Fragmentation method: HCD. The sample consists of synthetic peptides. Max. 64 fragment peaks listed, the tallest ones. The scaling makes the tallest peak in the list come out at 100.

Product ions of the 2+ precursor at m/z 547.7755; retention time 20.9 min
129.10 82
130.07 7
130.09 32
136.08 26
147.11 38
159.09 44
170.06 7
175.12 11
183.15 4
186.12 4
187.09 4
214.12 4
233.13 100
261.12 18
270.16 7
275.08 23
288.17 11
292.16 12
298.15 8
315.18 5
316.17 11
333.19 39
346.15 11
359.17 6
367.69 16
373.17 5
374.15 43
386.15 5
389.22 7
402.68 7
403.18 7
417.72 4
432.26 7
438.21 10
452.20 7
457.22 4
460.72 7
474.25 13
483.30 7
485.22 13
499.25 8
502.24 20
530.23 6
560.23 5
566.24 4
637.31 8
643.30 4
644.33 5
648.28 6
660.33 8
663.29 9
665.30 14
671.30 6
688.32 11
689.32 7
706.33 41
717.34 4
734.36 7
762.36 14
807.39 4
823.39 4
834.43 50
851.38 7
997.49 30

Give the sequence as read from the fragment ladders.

The precursor has m/z 547.7755 and charge 2+, which gives a neutral mass of 1093.536 Da.

Starting from water plus a proton (19.018), the y series reads from the C-terminus:
y1 147.11: +128.09 = K
y2 333.19: +186.08 = W
y3 432.26: +99.07 = V
y5 706.33: +274.07 = tentatively C(+57.02) + N, order unknown
y6 834.43: +128.10 = K
y7 997.49: +163.06 = Y
MH+ minus the last y ion: 97.05 = P

The b-ion series, read from the N-terminus, with a start of 1.007 (one proton):
b2 261.12: +260.11 = tentatively L/I + M(+15.99), or P + Y, order unknown
b3 389.22: +128.10 = K
b5 663.29: +274.07 = tentatively C(+57.02) + N, order unknown
b6 762.36: +99.07 = V
Subtracting water and the last b ion from MH+: 314.17 = tentatively K + W, order unknown

What the steps support is PYK{274.07}VWK; they leave the rest open.

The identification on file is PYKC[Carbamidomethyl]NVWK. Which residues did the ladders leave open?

274.07: C[Carbamidomethyl]N, 274.074 by calculation
Calculated mass 1093.538 Da; observed 1093.536 Da.

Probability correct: 0.99
Annotated peaks: a2 233.13, y1-H2O 129.10, y6 834.43, immonium W 159.09, int C[Carbamidomethyl]NV 374.15, y5 706.33, y2 333.19, y1 147.11, y1-NH3 130.09, y7 997.49, immonium Y 136.08, int C[Carbamidomethyl]N 275.08, int KC[Carbamidomethyl]NV 502.24, b2 261.12, b6 762.36, int YK 292.16, y2-NH3 316.17, b5 663.29, y7++ 499.25, a6 734.36, y3 432.26, int KC[Carbamidomethyl]N 403.18, b3 389.22, b6-NH3++ 373.17, int C[Carbamidomethyl]NVW 560.23, y2-H2O 315.18, y6++ 417.72, int NV-CO 186.12, int NV 214.12, int YKC[Carbamidomethyl]N 566.24